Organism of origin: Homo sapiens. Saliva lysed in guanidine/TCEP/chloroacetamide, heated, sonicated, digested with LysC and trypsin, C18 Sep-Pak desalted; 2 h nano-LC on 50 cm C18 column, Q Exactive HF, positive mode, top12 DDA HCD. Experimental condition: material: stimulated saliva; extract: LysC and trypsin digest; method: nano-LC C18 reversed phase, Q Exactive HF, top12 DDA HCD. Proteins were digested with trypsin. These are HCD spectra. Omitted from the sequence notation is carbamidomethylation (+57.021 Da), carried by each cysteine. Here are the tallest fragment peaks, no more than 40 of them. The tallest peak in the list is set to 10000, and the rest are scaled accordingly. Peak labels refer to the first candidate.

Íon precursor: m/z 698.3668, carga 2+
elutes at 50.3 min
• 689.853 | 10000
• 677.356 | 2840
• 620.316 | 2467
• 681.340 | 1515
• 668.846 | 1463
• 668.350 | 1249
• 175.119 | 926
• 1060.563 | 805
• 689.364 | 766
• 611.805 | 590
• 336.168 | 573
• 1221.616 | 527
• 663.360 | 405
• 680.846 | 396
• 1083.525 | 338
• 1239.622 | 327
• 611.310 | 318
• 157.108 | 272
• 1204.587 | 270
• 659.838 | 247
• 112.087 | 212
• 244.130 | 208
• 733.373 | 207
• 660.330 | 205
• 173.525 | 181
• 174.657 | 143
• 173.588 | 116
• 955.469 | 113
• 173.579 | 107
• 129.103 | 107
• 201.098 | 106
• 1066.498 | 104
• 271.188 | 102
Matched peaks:
175.12: y1
663.36: y5
955.47: y7
1083.53: y8
1239.62: y9
620.32: y9++
733.37: b5
1221.62: b9
611.31: b9++
157.11: y1-H2O
1066.50: y8-NH3
611.81: y9-NH3++
1204.59: b9-NH3
689.36: p-H2O++
689.85: p-NH3++
112.09: imm R-NH3
Peptide matches:
1) RRQYENFINR [very high]
Mods: none; Molecular formula: C60H94N22O17; Calculated monoisotopic mass: 1394.7167 Da; Precursor error: +1.7 ppm; Share of listed intensity explained: 63%; Cleavages seen: 5 of 9; From protein: Periplakin (PPL, O60437); Location: 252-261; Neutral mass: 1394.719 Da; Order not shown by the fragments: Y4-E5, N6-N9